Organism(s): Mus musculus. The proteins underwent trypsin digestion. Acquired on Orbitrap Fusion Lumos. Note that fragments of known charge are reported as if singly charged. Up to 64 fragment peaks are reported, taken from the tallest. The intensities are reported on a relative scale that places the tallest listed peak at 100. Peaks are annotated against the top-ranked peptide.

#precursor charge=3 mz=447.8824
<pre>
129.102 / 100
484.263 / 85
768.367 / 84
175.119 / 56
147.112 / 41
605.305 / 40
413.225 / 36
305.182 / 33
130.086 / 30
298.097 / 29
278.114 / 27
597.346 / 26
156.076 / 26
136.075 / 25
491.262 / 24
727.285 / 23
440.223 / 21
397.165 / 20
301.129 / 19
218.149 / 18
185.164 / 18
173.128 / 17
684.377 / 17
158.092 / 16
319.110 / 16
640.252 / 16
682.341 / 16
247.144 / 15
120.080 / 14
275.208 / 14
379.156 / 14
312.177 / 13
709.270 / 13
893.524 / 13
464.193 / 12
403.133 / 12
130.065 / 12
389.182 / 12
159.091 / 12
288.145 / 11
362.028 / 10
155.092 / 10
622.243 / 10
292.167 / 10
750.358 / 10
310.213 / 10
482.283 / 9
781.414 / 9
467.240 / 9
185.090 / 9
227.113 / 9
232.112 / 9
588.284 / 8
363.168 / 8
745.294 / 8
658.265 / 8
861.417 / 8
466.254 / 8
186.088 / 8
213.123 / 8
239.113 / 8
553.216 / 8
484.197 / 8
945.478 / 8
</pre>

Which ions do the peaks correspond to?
[(175.119, "y(1)"), (312.177, "y(2)"), (413.225, "y(3)"), (484.263, "y(4)"), (597.346, "y(5)"), (684.377, "y(6)"), (945.478, "y(9)"), (298.097, "b(2)"), (397.165, "b(3)"), (484.197, "b(4)"), (658.265, "b(6)"), (745.294, "b(7)"), (158.092, "y(1)-NH3"), (466.254, "y(4)-H2O"), (467.240, "y(4)-NH3"), (379.156, "b(3)-H2O"), (553.216, "b(5)-H2O"), (640.252, "b(6)-H2O"), (727.285, "b(7)-H2O")]

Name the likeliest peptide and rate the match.
  HC(+57.02)VSSSSLATHR: 0.99